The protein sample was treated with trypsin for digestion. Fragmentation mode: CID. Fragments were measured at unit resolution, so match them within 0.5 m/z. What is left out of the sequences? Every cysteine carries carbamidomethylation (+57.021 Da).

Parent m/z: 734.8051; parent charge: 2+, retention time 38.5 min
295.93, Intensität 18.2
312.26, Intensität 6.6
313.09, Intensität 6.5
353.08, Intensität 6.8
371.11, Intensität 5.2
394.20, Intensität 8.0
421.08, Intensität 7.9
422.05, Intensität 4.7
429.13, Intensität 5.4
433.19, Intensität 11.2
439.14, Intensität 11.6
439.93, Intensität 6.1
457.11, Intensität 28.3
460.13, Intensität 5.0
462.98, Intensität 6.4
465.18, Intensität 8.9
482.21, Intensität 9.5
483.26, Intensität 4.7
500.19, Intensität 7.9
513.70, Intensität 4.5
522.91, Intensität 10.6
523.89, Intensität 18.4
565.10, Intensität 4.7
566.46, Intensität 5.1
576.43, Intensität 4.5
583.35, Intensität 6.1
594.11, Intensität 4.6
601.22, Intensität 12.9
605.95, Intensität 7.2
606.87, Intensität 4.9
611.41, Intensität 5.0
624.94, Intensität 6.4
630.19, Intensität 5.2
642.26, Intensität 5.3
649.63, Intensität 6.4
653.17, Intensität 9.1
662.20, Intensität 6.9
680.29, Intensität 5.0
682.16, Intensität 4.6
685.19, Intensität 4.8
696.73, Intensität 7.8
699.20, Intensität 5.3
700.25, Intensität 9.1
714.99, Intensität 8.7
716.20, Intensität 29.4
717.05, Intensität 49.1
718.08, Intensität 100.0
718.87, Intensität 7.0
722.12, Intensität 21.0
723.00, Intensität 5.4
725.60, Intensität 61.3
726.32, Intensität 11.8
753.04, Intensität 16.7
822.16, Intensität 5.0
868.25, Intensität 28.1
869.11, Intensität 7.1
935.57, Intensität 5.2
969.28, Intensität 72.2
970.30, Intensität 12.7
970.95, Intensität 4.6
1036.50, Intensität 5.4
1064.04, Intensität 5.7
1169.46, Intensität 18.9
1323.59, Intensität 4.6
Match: GLESLTDCCGGDGK [0.90]
Modified residues: only the fixed ones
Formula: C56H93N17O25S2
Theoretical neutral mass: 1467.5970 Da
Precursor error: -0.9 ppm
Bond coverage: 5 of 13
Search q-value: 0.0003
Measured neutral mass: 1467.596 Da
Annotated peaks:
433.19  y(5)
482.21  b(5)-H2O
500.19  b(5)
583.35  b(6)-H2O
601.22  b(6)
716.20  b(7)
725.60  parent-H2O++
868.25  y(8)
869.11  y(8) iso1
969.28  y(9)
970.30  y(9) iso1
1169.46  y(11)